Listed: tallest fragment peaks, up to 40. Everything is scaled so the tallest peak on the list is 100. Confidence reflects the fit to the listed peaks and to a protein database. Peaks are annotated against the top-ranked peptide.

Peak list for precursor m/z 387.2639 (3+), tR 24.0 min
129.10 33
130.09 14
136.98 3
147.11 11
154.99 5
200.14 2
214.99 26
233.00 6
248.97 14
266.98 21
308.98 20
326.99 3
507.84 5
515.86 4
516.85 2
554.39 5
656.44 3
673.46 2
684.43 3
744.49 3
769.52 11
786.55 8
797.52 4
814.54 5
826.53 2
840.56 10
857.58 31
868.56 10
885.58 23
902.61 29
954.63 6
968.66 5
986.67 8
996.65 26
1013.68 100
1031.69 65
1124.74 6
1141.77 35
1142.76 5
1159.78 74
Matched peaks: 129.10 (y1-H2O); 130.09 (y1-NH3); 147.11 (y1); 554.39 (b4); 684.43 (b5-NH3); 786.55 (a6); 797.52 (b6-NH3); 814.54 (b6); 868.56 (b7-NH3); 885.58 (b7); 996.65 (b8-NH3); 1013.68 (b8); 1159.78 (p)
Suggested sequence: RIKRFLAKK (near certain, 99%)
Modified residues: none | Molecular formula: C54H98N18O10 | Precursor mass error: -1.3 ppm | Bonds covered: 4 of 8 | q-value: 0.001 | From protein: Large ribosomal subunit protein eL39 (RPL39, P62891) | Protein positions: 8-16 | Organism: Homo sapiens | Stretches of unproven order: R1-R4, F5-L6

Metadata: Species sampled: Homo sapiens. Experimental condition: strain: ECN90 beta-cell line; material: pancreatic beta cells; treatment: interferon-alpha; fraction: even HPLC fractions pool. Protease digestion: not performed. Instrument: Q Exactive HF.